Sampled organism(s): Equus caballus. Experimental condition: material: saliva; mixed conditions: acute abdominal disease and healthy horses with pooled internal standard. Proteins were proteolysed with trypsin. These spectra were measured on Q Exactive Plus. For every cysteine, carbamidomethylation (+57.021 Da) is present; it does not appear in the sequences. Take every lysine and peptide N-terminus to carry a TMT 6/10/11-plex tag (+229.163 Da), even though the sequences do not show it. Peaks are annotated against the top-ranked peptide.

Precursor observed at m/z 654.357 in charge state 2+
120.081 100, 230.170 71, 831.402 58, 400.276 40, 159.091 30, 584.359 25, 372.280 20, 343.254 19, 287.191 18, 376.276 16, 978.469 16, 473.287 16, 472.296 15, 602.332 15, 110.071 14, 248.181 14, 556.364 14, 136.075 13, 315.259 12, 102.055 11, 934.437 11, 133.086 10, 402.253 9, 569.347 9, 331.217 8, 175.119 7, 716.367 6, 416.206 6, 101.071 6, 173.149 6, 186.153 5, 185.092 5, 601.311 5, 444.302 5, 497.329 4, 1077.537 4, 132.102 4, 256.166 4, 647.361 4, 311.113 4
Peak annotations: 132.102 (y1 +L); 331.217 (b1 +T); 402.253 (b2 +A); 473.287 (b3 +A); 602.332 (b4 +E); 831.402 (b6 +ND); 978.469 (b7 +F); 1077.537 (b8 +V); 102.055 (imm(E)); 120.081 (imm(F)); 230.170 (intact tag)
Sequence: TAAENDFVVL
Confidence: firm, 99%
Monoisotopic mass: 1306.6972 Da | Residues whose order the peaks leave open: N5-D6